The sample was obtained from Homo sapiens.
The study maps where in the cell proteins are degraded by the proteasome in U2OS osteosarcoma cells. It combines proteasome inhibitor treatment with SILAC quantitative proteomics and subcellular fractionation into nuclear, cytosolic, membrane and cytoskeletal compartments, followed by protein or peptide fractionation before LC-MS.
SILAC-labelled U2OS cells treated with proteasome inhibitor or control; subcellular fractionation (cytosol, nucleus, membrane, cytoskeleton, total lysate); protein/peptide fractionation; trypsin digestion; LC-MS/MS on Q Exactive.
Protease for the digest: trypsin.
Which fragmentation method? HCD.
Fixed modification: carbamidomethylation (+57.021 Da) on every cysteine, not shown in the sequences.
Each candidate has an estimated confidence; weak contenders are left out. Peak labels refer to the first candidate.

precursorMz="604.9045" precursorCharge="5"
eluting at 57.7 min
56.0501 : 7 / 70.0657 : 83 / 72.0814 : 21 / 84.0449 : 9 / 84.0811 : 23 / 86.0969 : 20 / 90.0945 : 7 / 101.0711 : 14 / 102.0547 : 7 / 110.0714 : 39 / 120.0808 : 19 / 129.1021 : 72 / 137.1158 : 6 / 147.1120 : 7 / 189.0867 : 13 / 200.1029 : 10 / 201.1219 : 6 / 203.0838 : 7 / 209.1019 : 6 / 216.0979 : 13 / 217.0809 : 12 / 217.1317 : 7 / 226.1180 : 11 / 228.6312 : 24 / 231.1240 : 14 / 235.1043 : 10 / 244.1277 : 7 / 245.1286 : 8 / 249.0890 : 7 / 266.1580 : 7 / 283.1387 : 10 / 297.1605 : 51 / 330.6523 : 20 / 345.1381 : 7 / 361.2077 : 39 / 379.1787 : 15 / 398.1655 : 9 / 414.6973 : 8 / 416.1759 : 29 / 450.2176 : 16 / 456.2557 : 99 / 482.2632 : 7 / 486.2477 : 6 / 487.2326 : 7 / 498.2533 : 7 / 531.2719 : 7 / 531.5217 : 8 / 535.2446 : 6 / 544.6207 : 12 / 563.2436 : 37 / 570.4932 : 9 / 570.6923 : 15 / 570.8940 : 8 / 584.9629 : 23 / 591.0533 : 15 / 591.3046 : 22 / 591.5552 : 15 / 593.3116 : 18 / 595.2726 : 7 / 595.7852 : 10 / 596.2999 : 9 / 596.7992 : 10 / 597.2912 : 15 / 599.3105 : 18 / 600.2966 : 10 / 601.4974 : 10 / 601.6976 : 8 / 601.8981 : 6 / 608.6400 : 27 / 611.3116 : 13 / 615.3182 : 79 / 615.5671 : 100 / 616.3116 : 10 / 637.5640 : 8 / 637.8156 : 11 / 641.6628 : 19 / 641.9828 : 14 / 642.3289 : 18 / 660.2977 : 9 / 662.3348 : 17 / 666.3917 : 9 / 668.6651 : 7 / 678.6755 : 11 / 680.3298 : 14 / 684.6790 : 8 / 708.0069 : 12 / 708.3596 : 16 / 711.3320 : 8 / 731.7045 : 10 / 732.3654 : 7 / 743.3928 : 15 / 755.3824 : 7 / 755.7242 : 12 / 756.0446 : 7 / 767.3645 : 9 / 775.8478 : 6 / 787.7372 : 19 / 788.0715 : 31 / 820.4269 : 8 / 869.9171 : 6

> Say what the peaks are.
456.2557 -> y4, 228.6312 -> y4++, 593.3116 -> y5 +H, 297.1605 -> y5++, 361.2077 -> y6++ +K, 680.3298 -> y12++, 584.9629 -> y15+++ +HQK, 608.6400 -> y16+++ +A, 641.6628 -> y17+++ +V, 731.7045 -> y20+++ +AAQ, 755.3824 -> y21+++ +A, 787.7372 -> y22+++ +P, 570.4932 -> y26^5, 416.1759 -> b4, 563.2436 -> b5 +F, 660.2977 -> b6 +P, 330.6523 -> b6++, 379.1787 -> b7++ +P, 414.6973 -> b8++ +A, 450.2176 -> b9++ +A, 283.1387 -> b3-H2O, 398.1655 -> b4-H2O, 601.4974 -> prec-NH3^5, 200.1029 -> internal AQ, 209.1019 -> internal AH, 217.1317 -> internal FP-CO, 244.1277 -> internal DK, 245.1286 -> internal FP, 266.1580 -> internal KH, 70.0657 -> immonium P, 72.0814 -> immonium V, 84.0449 -> immonium Q-NH3, 84.0811 -> immonium K-NH3, 101.0711 -> immonium Q, 110.0714 -> immonium H, 120.0808 -> immonium F, 570.6923 -> y26^5 M+1, 570.8940 -> y26^5 M+2, 601.6976 -> prec-NH3^5 M+1, 601.8981 -> prec-NH3^5 M+2, 788.0715 -> y22+++ M+1

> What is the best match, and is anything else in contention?
GDKDFPPAAAQVAHQKPHASMDKHPSPR
How sure: confident, 99%